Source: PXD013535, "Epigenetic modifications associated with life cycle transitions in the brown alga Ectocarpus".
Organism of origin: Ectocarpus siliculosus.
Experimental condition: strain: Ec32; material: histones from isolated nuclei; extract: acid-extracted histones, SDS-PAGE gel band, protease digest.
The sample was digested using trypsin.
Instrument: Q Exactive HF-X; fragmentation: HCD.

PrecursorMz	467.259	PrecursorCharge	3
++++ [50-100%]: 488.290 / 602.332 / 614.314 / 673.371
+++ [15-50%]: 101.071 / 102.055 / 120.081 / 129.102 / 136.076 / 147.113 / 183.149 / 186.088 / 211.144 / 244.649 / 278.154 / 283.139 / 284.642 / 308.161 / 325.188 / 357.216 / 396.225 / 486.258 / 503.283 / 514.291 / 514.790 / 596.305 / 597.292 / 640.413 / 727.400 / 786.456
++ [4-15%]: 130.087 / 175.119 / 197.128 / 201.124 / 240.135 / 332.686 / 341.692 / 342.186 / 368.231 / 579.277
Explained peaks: 101.071 [imm(Q)]; 102.055 [imm(E)]; 129.102 [y1-18]; 130.087 [y1-17]; 147.113 [y1]; 183.149 [internal PI-28]; 186.088 [internal AN]; 211.144 [internal PI]; 240.135 [b2-18]; 244.649 [y4^2+]; 278.154 [y2]; 283.139 [internal ANP]; 325.188 [internal NPI]; 342.186 [internal PIM]; 357.216 [b3]; 396.225 [internal IANP]; 486.258 [b4]; 488.290 [y4]; 596.305 [b5-18]; 597.292 [b5-17]; 602.332 [y5]; 614.314 [b5]; 673.371 [y6]; 727.400 [b6]; 786.456 [y7]
Rank 1: KEVEQIANPIMK [0.99]
Share of listed intensity explained: 76%
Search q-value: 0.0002
Source protein: Molecular chaperones GRP78/BiP/KAR2, HSP70 superfamily (HSP, D7FQC8)
Location: 624-635
Protein's organism: Ectocarpus siliculosus